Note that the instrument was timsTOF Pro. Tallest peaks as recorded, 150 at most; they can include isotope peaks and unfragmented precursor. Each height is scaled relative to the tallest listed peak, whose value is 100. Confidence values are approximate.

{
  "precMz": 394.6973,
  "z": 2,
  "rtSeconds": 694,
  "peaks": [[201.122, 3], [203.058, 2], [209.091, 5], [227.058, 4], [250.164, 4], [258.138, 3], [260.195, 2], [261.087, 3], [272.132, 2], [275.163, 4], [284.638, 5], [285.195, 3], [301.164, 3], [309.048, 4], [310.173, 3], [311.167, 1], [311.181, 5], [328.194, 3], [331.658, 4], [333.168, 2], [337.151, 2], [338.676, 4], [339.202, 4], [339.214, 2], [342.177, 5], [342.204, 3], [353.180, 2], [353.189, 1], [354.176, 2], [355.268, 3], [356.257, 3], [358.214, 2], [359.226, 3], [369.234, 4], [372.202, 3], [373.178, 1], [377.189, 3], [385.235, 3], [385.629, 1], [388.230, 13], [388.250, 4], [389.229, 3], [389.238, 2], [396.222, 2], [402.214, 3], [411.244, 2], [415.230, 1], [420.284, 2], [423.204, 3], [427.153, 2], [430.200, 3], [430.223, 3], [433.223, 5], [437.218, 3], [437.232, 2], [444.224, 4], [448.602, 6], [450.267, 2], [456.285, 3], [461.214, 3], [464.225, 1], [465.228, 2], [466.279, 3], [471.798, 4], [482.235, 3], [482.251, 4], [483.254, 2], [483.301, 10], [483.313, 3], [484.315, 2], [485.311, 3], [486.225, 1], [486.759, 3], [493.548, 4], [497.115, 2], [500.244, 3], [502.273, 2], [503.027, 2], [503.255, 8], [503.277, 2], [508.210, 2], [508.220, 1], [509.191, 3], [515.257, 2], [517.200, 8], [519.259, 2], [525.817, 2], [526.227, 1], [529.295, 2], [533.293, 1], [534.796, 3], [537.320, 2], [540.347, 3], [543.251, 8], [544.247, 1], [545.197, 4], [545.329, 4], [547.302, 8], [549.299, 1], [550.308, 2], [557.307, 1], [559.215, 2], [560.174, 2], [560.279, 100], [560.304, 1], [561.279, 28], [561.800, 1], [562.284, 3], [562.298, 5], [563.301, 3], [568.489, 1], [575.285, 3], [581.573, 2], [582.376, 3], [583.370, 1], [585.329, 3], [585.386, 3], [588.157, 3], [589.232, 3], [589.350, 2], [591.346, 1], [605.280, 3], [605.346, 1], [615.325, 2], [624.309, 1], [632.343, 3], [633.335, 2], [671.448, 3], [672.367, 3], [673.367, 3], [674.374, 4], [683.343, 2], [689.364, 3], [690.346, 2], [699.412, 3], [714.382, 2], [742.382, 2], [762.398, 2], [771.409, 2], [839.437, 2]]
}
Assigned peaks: y3 +VNR 388.230 | y4 +D 503.255 | y5 +G 560.279 | b5 500.244 | y2-17 272.132 | y4-17 486.225 | y5-17 543.251 | a2 201.122 | y5 M+1 561.279 | y5 M+2 562.284
Match: DIGDVNR (0.98)
Chemical formula: C31H53N11O13
Calculated mass: 787.3824 Da
Error: -3.0 ppm
Cleavages seen: 4 of 6
Precursor neutral mass: 787.380 Da